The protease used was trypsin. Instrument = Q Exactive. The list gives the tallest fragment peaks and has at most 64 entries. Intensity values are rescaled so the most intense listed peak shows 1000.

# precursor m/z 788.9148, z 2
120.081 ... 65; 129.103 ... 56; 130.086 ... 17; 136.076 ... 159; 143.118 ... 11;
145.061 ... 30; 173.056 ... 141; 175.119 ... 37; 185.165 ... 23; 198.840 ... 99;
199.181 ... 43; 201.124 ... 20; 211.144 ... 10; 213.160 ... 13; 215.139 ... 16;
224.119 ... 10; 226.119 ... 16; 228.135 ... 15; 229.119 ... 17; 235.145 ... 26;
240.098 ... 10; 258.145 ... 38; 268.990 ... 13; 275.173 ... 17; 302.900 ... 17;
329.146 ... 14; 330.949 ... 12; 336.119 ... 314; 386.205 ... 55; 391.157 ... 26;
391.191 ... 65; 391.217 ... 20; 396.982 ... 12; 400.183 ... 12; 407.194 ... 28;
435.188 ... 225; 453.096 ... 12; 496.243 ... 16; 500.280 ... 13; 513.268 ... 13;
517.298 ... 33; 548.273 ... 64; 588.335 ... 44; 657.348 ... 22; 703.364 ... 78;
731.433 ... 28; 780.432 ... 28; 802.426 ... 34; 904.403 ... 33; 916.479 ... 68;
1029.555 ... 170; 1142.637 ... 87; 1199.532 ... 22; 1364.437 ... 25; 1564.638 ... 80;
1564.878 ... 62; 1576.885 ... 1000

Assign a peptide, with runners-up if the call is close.
(+43.01)-EYVILNVDALEQK (confidence 90%)

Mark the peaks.
129.10 y1-H2O; 130.09 y1-NH3; 136.08 Imm-Y; 145.06 a1; 173.06 b1; 185.17 internal VI-CO; 213.16 internal VI; 228.14 internal LN; 258.15 y2-NH3; 275.17 y2; 329.15 internal NVD; 336.12 b2; 386.21 y3-H2O; 400.18 internal NVDA; 407.19 a3; 435.19 b3; 517.30 y4; 548.27 b4; 588.34 y5; 703.36 y6; 802.43 y7; 916.48 y8; 1029.56 y9; 1142.64 y10

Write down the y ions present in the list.
y2, y4, y5, y6, y7, y8, y9 and y10.